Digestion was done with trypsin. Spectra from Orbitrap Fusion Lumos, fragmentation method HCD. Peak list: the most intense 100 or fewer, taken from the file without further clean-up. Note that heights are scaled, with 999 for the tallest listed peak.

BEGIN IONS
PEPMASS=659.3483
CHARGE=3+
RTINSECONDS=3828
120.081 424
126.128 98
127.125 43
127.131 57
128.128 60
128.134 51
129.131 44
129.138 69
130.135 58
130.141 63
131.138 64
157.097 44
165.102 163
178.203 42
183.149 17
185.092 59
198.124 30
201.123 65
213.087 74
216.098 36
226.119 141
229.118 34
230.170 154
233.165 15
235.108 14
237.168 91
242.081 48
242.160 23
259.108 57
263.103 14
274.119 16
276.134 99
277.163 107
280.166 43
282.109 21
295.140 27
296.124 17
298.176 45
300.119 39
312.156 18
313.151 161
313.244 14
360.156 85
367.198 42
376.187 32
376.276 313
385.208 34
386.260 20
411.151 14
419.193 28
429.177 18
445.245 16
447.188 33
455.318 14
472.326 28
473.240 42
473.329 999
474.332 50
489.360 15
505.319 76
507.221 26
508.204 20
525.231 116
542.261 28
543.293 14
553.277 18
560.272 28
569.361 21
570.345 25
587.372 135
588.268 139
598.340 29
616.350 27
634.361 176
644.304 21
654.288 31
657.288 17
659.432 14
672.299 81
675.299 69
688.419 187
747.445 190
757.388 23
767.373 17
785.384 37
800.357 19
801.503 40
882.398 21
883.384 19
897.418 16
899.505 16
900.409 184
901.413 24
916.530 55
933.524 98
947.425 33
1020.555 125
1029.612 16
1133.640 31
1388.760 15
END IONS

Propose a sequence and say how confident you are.
FQPQSPDFLDITNPK[+229.1629]
Confidence: 0.99
Not ruled out: n/a

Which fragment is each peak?
y_1 376.276
y_2 473.329
y_2++ 237.168
y_3 587.372
y_4 688.419
y_5 801.503
y_6 916.530
y_7 1029.612
y_10 1388.760
b_2 276.134
b_7 800.357
b_8 947.425
y_2-H2O 455.318
y_3-H2O 569.361
y_3-NH3 570.345
y_6-NH3 899.505
b_2-NH3 259.108
internal SP-CO 157.097
internal SP 185.092
internal QP-CO 198.124
internal LD-CO 201.123
internal PD 213.087
internal QS 216.098
internal QP 226.119
internal LD 229.118
internal DF-CO 235.108
internal DF 263.103
internal SPD-H2O 282.109
internal PQS-H2O 295.140
internal SPD 300.119
internal PQS 313.151
internal PDF 360.156
internal DFL 376.187
internal SPDF 447.188
internal PDFL 473.240
internal PQSPD 525.231
internal PDFLD 588.268
internal PQSPDF 672.299
Imm-F 120.081
cleaved tag 230.170
reporter 126.128
reporter 127.125
reporter 127.131
reporter 128.128
reporter 128.134
reporter 129.131
reporter 129.138
reporter 130.135
reporter 130.141
reporter 131.138
y_2 isotope 474.332

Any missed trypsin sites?
No missed sites.

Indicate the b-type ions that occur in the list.
b2, b7 and b8.

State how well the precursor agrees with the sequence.
Theoretical m/z = 659.3491, thus error = -1.2 ppm.